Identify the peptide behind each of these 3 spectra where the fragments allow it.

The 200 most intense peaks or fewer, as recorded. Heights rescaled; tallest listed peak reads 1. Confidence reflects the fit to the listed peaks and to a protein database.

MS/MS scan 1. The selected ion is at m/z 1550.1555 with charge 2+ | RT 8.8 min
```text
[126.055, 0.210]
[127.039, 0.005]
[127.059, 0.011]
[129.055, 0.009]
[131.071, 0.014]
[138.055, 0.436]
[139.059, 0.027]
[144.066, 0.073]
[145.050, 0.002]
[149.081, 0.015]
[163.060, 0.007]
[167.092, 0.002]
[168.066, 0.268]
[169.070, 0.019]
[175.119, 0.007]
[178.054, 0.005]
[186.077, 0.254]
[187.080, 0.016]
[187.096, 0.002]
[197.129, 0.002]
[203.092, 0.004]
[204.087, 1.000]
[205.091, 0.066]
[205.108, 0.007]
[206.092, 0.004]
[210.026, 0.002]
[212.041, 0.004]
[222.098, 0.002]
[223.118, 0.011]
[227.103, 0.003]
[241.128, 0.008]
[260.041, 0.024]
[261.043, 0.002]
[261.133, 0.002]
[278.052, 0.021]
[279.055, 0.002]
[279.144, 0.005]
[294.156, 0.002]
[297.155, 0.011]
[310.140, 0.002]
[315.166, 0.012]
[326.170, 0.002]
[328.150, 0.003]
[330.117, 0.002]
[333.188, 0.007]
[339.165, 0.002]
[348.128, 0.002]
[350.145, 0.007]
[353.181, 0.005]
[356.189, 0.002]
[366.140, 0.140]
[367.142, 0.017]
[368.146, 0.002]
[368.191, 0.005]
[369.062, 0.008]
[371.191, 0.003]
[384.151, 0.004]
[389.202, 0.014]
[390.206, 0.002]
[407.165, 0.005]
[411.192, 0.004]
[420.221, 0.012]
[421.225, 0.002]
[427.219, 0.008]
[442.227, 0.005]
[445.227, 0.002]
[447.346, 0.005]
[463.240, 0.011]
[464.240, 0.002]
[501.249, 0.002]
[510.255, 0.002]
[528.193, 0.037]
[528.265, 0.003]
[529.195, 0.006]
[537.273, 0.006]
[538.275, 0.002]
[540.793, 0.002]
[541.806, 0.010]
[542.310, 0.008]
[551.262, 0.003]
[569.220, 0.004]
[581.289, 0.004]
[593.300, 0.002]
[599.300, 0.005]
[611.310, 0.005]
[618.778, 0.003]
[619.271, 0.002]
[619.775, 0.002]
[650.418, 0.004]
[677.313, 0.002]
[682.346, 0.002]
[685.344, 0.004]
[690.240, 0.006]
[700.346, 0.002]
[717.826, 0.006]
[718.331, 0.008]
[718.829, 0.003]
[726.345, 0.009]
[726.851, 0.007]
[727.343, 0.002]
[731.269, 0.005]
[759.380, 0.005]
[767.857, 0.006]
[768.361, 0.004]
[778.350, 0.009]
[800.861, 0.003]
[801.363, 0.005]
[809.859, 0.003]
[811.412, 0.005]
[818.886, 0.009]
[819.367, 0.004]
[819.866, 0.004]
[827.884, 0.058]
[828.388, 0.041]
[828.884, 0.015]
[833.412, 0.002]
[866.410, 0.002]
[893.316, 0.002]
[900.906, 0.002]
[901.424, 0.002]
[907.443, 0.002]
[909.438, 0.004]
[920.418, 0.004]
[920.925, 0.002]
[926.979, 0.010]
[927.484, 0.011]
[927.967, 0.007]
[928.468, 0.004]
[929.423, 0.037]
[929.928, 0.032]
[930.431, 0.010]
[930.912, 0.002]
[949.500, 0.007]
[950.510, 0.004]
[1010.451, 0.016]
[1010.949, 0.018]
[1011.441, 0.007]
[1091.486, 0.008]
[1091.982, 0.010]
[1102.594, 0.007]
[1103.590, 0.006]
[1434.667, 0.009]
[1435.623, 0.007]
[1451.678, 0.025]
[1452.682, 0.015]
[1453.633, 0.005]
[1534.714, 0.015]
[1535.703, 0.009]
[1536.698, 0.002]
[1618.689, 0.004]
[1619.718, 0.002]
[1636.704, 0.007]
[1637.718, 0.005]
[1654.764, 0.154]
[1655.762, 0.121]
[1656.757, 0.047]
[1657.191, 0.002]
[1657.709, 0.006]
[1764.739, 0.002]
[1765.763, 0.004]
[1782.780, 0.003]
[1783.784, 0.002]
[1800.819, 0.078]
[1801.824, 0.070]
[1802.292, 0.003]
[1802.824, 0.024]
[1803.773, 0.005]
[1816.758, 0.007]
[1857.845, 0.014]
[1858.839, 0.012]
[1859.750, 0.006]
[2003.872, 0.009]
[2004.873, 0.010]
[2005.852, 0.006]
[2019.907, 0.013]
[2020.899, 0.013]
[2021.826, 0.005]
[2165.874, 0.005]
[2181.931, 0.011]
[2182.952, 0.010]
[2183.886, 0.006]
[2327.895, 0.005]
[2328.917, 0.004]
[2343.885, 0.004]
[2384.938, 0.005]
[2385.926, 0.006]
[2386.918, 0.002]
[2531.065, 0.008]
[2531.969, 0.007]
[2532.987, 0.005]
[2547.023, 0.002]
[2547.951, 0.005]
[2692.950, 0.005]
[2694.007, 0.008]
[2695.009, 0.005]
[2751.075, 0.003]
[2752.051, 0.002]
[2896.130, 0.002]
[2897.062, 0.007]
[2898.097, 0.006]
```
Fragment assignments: none
Best hit: none found

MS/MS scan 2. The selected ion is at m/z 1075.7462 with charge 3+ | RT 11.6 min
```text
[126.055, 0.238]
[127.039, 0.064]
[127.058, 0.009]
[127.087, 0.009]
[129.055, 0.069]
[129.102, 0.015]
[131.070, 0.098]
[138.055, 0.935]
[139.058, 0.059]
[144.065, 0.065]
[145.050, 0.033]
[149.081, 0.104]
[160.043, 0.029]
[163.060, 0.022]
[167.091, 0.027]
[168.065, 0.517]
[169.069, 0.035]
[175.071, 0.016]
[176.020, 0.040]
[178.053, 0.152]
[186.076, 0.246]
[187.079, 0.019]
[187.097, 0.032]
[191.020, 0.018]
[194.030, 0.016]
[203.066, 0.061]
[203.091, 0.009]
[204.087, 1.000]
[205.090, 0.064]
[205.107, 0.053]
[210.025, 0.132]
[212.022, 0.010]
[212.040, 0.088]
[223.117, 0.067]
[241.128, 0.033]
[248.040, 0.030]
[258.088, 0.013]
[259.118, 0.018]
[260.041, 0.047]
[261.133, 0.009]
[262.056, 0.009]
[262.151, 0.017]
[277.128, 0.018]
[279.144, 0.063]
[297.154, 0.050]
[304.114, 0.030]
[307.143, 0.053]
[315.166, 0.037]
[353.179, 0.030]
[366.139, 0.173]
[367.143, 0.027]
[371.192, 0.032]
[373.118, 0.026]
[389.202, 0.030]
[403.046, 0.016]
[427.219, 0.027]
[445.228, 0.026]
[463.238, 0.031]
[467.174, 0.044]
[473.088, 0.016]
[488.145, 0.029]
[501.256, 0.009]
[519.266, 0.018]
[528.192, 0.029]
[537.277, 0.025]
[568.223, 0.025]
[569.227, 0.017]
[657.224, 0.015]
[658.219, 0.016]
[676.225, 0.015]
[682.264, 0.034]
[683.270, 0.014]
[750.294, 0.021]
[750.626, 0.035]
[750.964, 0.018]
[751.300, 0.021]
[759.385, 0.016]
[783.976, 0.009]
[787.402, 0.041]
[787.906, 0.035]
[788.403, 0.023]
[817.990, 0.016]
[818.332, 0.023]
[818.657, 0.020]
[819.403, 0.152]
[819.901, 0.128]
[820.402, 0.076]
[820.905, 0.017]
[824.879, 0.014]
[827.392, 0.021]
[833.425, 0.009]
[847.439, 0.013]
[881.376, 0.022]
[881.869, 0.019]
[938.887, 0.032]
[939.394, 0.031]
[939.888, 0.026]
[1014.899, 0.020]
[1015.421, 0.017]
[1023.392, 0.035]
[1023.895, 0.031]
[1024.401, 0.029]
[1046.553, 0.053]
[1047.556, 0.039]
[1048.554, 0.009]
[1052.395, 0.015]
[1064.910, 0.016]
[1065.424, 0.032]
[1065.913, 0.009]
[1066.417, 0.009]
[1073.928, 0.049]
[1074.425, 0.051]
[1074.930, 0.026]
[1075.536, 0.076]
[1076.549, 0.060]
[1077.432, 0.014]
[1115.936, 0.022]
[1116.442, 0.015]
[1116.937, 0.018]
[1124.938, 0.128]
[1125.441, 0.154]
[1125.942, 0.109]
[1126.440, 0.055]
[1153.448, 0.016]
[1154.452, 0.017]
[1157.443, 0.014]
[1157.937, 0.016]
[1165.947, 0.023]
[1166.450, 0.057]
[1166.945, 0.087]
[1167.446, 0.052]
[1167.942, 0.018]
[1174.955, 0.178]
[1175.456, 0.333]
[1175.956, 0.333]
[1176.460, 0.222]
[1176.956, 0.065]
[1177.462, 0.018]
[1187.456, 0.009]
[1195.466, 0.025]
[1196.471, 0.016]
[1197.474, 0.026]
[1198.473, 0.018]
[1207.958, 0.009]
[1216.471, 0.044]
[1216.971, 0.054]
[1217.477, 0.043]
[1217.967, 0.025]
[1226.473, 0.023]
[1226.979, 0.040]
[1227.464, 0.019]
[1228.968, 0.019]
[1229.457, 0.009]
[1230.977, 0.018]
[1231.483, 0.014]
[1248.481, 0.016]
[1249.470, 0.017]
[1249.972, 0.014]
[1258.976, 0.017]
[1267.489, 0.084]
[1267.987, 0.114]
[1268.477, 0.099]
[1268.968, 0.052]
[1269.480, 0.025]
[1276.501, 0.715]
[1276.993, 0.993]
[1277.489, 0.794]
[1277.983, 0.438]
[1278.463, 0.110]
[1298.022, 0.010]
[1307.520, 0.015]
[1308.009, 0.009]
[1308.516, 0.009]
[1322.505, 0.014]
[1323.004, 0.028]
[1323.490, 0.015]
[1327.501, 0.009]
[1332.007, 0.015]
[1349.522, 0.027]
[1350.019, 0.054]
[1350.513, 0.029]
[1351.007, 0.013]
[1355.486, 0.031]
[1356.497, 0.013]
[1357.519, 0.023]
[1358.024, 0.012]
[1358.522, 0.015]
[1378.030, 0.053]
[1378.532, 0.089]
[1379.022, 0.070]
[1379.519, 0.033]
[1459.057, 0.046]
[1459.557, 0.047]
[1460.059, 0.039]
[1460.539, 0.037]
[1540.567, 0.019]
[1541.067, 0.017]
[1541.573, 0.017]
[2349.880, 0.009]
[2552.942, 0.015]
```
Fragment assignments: 307.14 = y2 +C[Carbamidomethyl]K, 467.17 = y3 +C[Carbamidomethyl], 568.22 = y4 +T, 682.26 = y5 +N, 1154.45 = y9, 1023.39 = y16^2+, 1073.93 = y17^2+ +T, 203.07 = b2 +SD, 304.11 = b3 +T, 1195.47 = b10, 1355.49 = b11 +C[Carbamidomethyl], 129.10 = y1-H2O, 1014.90 = y16-NH3^2+, 1064.91 = y17-H2O^2+, 1065.42 = y17-NH3^2+, 658.22 = b6-H2O, 175.07 = a2, 1327.50 = a11, 138.06 = HexNAc fragment, 144.07 = HexNAc fragment, 168.07 = HexNAc-2H2O, 186.08 = HexNAc-H2O, 204.09 = HexNAc, 366.14 = HexHexNAc, 528.19 = Hex2HexNAc, 1174.96 = Y0^2+, 1276.50 = Y1^2+, 1349.52 = Y1+Fuc^2+, 1378.03 = Y2^2+, 1459.06 = Y3^2+, 373.12 = internal PC[Carbamidomethyl]D, 488.15 = internal PC[Carbamidomethyl]DD, 139.06 = HexNAc fragment iso1, 169.07 = HexNAc-2H2O iso1, 187.08 = HexNAc-H2O iso1, 205.09 = HexNAc iso1, 367.14 = HexHexNAc iso1, 569.23 = y4 iso1, 683.27 = y5 iso1, 1023.90 = y16^2+ iso1, 1024.40 = y16^2+ iso2, 1074.43 = y17^2+ iso1, 1074.93 = y17^2+ iso2, 1175.46 = Y0^2+ iso1, 1175.96 = Y0^2+ iso2, 1176.46 = Y0^2+ iso3, 1196.47 = b10 iso1, 1276.99 = Y1^2+ iso1, 1277.49 = Y1^2+ iso2, 1277.98 = Y1^2+ iso3, 1350.02 = Y1+Fuc^2+ iso1, 1350.51 = Y1+Fuc^2+ iso2, 1351.01 = Y1+Fuc^2+ iso3, 1356.50 = b11 iso1, 1378.53 = Y2^2+ iso1, 1379.02 = Y2^2+ iso2, 1379.52 = Y2^2+ iso3, 1459.56 = Y3^2+ iso1, 1460.06 = Y3^2+ iso2
Best hit: SDTPC[Carbamidomethyl]DDFTRC[Carbamidomethyl]PTNNTC[Carbamidomethyl]C[Carbamidomethyl]K plus an N-glycan of composition HexNAc2Hex2Fuc1 (+876.322 Da), site not determined
Est. probability: 90%
Also possible: none found

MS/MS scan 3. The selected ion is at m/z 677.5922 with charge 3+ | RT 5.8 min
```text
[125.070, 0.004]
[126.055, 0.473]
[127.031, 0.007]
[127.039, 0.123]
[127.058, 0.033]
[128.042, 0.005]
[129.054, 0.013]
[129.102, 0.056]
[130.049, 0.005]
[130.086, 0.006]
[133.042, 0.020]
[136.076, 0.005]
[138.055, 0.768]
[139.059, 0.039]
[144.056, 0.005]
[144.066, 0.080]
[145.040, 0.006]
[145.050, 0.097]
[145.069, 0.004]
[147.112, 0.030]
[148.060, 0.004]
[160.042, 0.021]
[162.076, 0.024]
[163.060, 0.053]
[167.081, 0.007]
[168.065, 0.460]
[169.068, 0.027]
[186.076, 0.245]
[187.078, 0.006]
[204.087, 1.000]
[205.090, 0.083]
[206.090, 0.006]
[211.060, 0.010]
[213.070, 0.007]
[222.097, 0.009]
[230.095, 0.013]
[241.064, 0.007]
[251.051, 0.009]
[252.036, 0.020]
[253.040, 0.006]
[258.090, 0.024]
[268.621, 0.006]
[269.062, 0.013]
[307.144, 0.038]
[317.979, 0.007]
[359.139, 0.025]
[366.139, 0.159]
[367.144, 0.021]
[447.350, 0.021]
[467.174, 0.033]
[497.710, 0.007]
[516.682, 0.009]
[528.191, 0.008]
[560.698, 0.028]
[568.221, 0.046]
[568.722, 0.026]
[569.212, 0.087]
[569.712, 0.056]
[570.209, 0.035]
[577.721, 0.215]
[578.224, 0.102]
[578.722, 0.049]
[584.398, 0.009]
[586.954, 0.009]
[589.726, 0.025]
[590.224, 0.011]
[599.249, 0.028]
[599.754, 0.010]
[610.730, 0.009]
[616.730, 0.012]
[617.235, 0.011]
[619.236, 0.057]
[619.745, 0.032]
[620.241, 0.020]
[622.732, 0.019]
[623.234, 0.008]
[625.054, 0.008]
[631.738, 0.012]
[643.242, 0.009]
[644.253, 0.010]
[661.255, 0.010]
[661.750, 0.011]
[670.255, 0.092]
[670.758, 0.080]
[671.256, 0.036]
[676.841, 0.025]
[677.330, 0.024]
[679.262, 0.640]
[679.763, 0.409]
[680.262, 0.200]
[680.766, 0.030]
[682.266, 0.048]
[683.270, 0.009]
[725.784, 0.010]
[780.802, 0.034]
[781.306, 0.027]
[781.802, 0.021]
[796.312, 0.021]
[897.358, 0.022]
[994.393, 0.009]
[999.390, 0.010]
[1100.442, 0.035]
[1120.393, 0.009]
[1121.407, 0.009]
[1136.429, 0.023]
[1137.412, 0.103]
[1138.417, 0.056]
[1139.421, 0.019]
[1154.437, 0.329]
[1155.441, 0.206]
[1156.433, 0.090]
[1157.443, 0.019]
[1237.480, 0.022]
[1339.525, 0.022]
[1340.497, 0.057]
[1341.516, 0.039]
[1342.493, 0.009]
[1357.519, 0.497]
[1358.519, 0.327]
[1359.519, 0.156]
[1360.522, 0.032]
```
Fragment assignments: 147.11 = y1 +K, 307.14 = y2 +C[Carbamidomethyl], 467.17 = y3 +C[Carbamidomethyl], 568.22 = y4 +T, 682.27 = y5 +N, 796.31 = y6 +N, 897.36 = y7 +T, 258.09 = b2 +C[Carbamidomethyl]P, 359.14 = b3 +T, 129.10 = y1-H2O, 569.21 = b5-H2O, 670.26 = b6-H2O, 133.04 = a1, 230.10 = a2, 138.06 = HexNAc fragment, 144.07 = HexNAc fragment, 168.07 = HexNAc-2H2O, 186.08 = HexNAc-H2O, 204.09 = HexNAc, 366.14 = HexHexNAc, 577.72 = Y0^2+, 679.26 = Y1^2+, 780.80 = Y2^2+, 1154.44 = Y0, 1357.52 = Y1, 139.06 = HexNAc fragment iso1, 145.07 = HexNAc fragment iso1, 169.07 = HexNAc-2H2O iso1, 187.08 = HexNAc-H2O iso1, 205.09 = HexNAc iso1, 367.14 = HexHexNAc iso1, 578.22 = Y0^2+ iso1, 578.72 = Y0^2+ iso2, 671.26 = b6-H2O iso1, 679.76 = Y1^2+ iso1, 680.26 = Y1^2+ iso2, 680.77 = Y1^2+ iso3, 683.27 = y5 iso1, 781.31 = Y2^2+ iso1, 781.80 = Y2^2+ iso2, 1155.44 = Y0 iso1, 1358.52 = Y1 iso1, 1359.52 = Y1 iso2, 1360.52 = Y1 iso3
Best hit: C[Carbamidomethyl]PTNNTC[Carbamidomethyl]C[Carbamidomethyl]K carrying about 876 Da of N-glycan of unsettled composition
Est. probability: 90%
Also possible: none found

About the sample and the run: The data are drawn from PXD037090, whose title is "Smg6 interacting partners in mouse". Sample from Mus musculus. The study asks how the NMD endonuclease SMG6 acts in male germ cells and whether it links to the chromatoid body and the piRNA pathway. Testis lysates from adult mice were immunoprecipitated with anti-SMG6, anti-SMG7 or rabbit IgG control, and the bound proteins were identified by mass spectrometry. Proteins were proteolysed with trypsin. Fragmentation: HCD; instrument: LTQ Orbitrap Elite.